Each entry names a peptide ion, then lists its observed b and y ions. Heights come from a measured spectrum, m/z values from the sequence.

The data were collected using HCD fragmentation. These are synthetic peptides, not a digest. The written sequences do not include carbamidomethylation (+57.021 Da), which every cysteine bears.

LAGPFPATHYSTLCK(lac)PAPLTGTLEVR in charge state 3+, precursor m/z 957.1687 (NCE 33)
<pre>
175.119 <4> <y1>
185.128 <2> <b2>
242.150 <4> <b3>
274.187 <7> <y2>
339.203 <1> <b4>
403.230 <1> <y3>
486.271 <2> <b5>
493.287 <14> <y9^2+>
516.314 <1> <y4>
528.806 <1> <y10^2+>
577.332 <2> <y11^2+>
617.362 <2> <y5>
622.309 <1> <b12^2+>
654.361 <1> <b7>
674.383 <9> <y6>
677.390 <1> <y12^2+>
775.431 <21> <y7>
888.515 <6> <y8>
892.468 <3> <b9>
985.568 <66> <y9>
1055.531 <3> <b10>
1056.605 <10> <y10>
1142.563 <3> <b11>
1153.658 <100> <y11>
1243.611 <5> <b12>
1353.774 <6> <y12>
1356.695 <8> <b13>
</pre>

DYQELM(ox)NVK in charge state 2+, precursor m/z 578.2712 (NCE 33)
<pre>
147.113 <51> <y1>
246.181 <19> <y2>
279.098 <43> <b2>
310.675 <13> <y5^2+>
360.224 <35> <y3>
375.197 <8> <y6^2+>
407.156 <22> <b3>
507.260 <63> <y4>
536.199 <11> <b4>
620.344 <79> <y5>
749.386 <100> <y6>
877.445 <62> <y7>
</pre>

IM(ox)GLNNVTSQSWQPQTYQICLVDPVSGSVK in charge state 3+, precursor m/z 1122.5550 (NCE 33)
<pre>
147.113 <45> <y1>
261.127 <10> <b2>
318.148 <13> <b3>
390.235 <12> <y4>
477.267 <33> <y5>
659.318 <8> <b6>
673.388 <100> <y7>
758.387 <16> <b7>
788.415 <43> <y8>
859.434 <8> <b8>
887.483 <22> <y9>
897.459 <9> <y16^2+>
1000.567 <18> <y10>
1475.695 <16> <b13>
1793.910 <8> <y16>
</pre>

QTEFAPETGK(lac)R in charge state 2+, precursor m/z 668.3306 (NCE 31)
<pre>
175.119 <53> <y1>
230.114 <17> <b2>
359.156 <7> <b3>
375.235 <3> <y2>
380.203 <21> <y6^2+>
415.722 <3> <y7^2+>
432.257 <4> <y3>
489.256 <4> <y8^2+>
506.225 <1> <b4>
581.275 <4> <b10^2+>
662.347 <7> <y5>
674.314 <1> <b6>
759.400 <100> <y6>
830.437 <24> <y7>
904.405 <1> <b8>
977.505 <16> <y8>
1106.548 <15> <y9>
1207.595 <3> <y10>
</pre>

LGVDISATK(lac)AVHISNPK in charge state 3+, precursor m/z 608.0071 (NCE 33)
<pre>
147.113 <23> <y1>
171.113 <55> <b2>
244.166 <85> <y2>
270.181 <18> <b3>
348.195 <6> <y6^2+>
358.208 <16> <y3>
385.208 <54> <b4>
445.241 <47> <y4>
498.292 <4> <b5>
533.306 <21> <y9^2+>
558.325 <36> <y5>
564.319 <12> <b11^2+>
583.830 <42> <y10^2+>
585.324 <4> <b6>
619.349 <42> <y11^2+>
662.865 <100> <y12^2+>
695.383 <85> <y6>
719.407 <30> <y13^2+>
776.920 <40> <y14^2+>
794.452 <56> <y7>
826.454 <5> <y15^2+>
854.965 <13> <y16^2+>
865.489 <84> <y8>
1065.605 <38> <y9>
1166.653 <49> <y10>
1237.690 <28> <y11>
1324.722 <40> <y12>
</pre>

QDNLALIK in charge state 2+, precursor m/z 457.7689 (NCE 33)
<pre>
147.113 <100> <y1>
244.093 <91> <b2>
260.197 <3> <y2>
358.136 <94> <b3>
444.318 <95> <y4>
471.220 <88> <b4>
542.257 <8> <b5>
655.341 <7> <b6>
</pre>

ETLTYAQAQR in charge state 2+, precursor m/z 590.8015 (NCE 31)
<pre>
175.119 <52> <y1>
231.098 <15> <b2>
287.159 <1> <y5^2+>
303.178 <7> <y2>
344.182 <2> <b3>
368.690 <2> <y6^2+>
374.215 <11> <y3>
502.273 <41> <y4>
573.310 <100> <y5>
736.374 <49> <y6>
837.421 <49> <y7>
950.505 <11> <y8>
1006.484 <1> <b9>
</pre>

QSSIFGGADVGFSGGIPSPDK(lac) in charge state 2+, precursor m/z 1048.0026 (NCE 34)
<pre>
216.098 <8> <b2>
303.130 <14> <b3>
334.161 <2> <y2>
416.214 <4> <b4>
929.457 <2> <y9>
962.458 <2> <b10>
1166.548 <34> <b12>
1253.580 <100> <b13>
</pre>

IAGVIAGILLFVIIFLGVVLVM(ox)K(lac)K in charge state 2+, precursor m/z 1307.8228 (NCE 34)
<pre>
147.113 <82> <y1>
185.128 <77> <b2>
242.150 <100> <b3>
341.218 <70> <b4>
</pre>